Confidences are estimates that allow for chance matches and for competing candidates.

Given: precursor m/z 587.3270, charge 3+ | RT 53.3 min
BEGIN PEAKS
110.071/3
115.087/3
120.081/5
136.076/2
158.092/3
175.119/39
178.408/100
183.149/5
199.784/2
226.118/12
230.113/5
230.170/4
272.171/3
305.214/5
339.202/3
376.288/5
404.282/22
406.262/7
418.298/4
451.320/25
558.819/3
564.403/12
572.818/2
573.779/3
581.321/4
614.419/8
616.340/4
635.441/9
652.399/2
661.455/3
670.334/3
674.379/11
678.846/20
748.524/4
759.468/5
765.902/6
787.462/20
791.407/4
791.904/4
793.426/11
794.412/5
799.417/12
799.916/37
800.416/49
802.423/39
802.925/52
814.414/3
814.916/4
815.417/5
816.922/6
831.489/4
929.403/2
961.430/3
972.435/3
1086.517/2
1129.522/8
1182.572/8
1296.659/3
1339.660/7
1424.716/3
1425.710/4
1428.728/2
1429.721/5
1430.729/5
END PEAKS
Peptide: (tmtpro)-VPIPAPNEVLNDR plus a sodium ion in place of a proton (+21.982 Da), site not determined
How sure: 40%
Neutral mass: 1758.959 Da
Annotated peaks: y1 +R = 175.119; y5 = 616.340; y10++ = 573.779; y12++ +PI = 678.846; b1 +(tmtpro)-V = 404.282; b3 +PI = 614.419; y1-NH3 = 158.092; y8-NH3 = 961.430; y10-NH3 = 1129.522; y12-NH3 = 1339.660; y12-NH3++ = 670.334; a1 = 376.288; precursor-H2O+++ = 581.321; cleaved tag = 305.214

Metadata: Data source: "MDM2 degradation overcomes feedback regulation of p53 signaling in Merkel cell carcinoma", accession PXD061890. Taxon: Homo sapiens. The protease used was trypsin. MS/MS on Orbitrap Fusion Lumos, fragmentation by HCD.